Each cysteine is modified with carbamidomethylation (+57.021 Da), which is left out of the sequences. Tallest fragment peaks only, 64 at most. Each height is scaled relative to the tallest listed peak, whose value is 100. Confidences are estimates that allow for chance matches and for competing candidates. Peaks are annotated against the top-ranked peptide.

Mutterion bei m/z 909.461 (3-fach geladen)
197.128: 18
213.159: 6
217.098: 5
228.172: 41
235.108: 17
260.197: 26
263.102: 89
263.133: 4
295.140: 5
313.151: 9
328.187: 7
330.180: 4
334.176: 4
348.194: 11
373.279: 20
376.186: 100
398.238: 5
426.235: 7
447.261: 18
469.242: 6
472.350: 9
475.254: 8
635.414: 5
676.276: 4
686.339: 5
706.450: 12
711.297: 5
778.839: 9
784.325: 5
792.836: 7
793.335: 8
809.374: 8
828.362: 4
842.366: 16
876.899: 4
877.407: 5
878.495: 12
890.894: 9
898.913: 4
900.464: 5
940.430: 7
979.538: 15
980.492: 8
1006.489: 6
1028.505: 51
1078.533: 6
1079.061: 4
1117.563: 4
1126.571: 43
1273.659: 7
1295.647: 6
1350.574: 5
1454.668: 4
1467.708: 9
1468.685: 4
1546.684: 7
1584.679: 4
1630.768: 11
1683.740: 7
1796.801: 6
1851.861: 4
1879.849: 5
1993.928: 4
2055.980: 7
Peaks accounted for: VP internal (197.128) | LV internal (213.159) | a(2) (235.108) | y(2) (260.197) | b(2) (263.102) | PTN-H2O internal (295.140) | PTN internal (313.151) | DLV internal (328.187) | LYG internal (334.176) | a(3) (348.194) | y(3) (373.279) | b(3) (376.186) | PTNL internal (426.235) | a(4) (447.261) | y(4) (472.350) | b(4) (475.254) | y(5) (635.414) | y(6) (706.450) | y(8) (878.495) | y(9) (979.538) | y(18)++ (1028.505) | y(20)-H2O++ (1117.563) | y(20)++ (1126.571) | y(13) (1467.708) | y(14) (1630.768) | y(18) (2055.980)
Interpretation: FDLVPVPTNLYGDFFTGDAYVILK, carrying a sodium ion in place of a proton (+21.982 Da) at an undetermined site
Conf.: very likely
Lower-ranked matches: none found
Protein: Gelsolin (GSN, P06396) | Species: Homo sapiens | Observed mass: 2725.361 Da

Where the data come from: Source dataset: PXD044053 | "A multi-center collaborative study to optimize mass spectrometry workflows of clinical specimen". Sample from Homo sapiens. For digestion, trypsin was used. Fragmented by HCD.